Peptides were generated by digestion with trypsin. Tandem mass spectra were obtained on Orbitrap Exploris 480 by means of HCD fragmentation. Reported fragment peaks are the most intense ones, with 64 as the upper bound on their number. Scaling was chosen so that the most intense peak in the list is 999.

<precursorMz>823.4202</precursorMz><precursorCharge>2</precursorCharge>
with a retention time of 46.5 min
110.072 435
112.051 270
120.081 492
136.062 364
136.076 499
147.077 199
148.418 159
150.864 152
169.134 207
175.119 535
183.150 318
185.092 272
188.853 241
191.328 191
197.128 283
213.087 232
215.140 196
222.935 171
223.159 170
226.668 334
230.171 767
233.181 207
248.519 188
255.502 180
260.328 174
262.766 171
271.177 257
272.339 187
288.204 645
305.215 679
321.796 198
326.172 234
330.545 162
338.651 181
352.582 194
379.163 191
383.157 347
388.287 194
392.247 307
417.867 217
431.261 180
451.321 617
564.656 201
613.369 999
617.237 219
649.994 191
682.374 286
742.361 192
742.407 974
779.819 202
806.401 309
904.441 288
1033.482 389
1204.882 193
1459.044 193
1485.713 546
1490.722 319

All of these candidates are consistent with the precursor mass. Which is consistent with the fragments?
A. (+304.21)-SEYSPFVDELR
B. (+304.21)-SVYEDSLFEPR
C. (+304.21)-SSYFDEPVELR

C, that is, (+304.21)-SSYFDEPVELR.

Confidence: 0.99
Explained peaks: y_1 175.119, y_2 288.204, y_5 613.369, y_6 742.407, b_1 392.247, b_5 904.441, b_6 1033.482, y_2-17 271.177, int. EPV 326.172, F immonium 120.081, Y immonium 136.076, tag ion 305.215